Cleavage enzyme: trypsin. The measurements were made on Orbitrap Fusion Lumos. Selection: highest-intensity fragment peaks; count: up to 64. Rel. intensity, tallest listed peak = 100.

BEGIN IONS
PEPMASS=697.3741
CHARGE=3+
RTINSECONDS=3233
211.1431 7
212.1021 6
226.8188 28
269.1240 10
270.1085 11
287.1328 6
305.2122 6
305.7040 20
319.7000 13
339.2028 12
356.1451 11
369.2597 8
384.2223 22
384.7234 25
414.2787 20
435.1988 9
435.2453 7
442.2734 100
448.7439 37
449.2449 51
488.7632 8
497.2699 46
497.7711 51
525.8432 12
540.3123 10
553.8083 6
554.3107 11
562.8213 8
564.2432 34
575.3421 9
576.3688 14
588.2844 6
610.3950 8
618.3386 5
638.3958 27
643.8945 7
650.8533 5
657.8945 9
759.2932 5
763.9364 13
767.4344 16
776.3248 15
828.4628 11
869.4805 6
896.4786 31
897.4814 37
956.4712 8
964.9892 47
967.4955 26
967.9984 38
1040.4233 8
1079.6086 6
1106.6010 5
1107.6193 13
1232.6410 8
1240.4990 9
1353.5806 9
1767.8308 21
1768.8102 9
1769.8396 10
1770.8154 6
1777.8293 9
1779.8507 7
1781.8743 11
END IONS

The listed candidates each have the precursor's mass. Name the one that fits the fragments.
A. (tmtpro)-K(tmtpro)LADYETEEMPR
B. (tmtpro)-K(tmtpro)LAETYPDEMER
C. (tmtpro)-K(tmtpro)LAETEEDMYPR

Option B: (tmtpro)-K(tmtpro)LAETYPDEMER. b and y ions matched to peaks: 3 for A, 12 for B and 6 for C.

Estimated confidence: confident, 98%
Explained peaks: 287.1328 y2-NH3, 305.2122 intact tag, 369.2597 b1^2+, 435.1988 y3, 525.8432 b4^2+, 564.2432 y4, 576.3688 b5^2+, 657.8945 b6^2+, 759.2932 y6-NH3, 763.9364 b8^2+, 776.3248 y6, 828.4628 b9^2+, 1040.4233 y8, 1240.4990 y10, 1353.5806 y11